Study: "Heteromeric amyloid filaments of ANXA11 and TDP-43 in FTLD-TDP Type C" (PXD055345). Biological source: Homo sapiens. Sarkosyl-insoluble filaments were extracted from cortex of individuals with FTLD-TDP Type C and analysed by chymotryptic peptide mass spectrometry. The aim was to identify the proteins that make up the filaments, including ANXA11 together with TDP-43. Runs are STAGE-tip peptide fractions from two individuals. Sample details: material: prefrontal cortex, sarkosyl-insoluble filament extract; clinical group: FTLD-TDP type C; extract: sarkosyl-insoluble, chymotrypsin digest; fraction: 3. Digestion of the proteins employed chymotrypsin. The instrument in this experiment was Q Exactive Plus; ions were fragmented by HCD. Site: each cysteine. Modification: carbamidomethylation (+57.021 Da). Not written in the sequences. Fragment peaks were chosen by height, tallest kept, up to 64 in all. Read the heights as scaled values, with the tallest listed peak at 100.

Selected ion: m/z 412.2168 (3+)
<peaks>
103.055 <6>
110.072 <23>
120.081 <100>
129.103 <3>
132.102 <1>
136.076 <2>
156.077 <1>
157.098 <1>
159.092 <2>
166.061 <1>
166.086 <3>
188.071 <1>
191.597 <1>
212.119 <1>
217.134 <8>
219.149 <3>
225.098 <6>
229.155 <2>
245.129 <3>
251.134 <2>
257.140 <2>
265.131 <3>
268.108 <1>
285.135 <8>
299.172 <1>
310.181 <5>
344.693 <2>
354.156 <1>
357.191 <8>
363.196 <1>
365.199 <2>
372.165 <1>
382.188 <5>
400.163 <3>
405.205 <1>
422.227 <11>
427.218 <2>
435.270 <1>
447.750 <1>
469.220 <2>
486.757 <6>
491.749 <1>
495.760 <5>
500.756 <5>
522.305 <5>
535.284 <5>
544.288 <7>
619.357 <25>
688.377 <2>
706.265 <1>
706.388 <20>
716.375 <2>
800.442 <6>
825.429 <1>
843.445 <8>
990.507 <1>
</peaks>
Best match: FPFHSPSRLF (0.99)
PTMs: none
Formula: C61H83N15O13
Mass error: -0.7 ppm
Share of listed intensity explained: 82%
Bond coverage: 8 of 9
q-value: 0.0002
From protein: Alpha-crystallin B chain (CRYAB, P02511)
Protein positions: 15-24
Protein's organism: Homo sapiens
Residues the ladder does not order: R8-L9
Matched peaks: imm(H) = 110.072, imm(F) = 120.081, y1 = 166.086, a2 = 217.134, int(HS) = 225.098, b2 = 245.129, int(FH-CO) = 257.140, b4 2+ = 265.131, int(FH) = 285.135, y5 2+ = 310.181, y6-H2O 2+ = 344.693, int(FHS-H2O) = 354.156, y9 3+ = 363.196, int(FHS) = 372.165, int(PFH) = 382.188, y7 2+ = 422.227, y3 = 435.270, int(PFHS) = 469.220, y8-H2O 2+ = 486.757, y8 2+ = 495.760, y4 = 522.305, b9 2+ = 535.284, y9 2+ = 544.288, y5 = 619.357, y6-H2O = 688.377, y6 = 706.388, y7-H2O = 825.429, y7 = 843.445, y8 = 990.507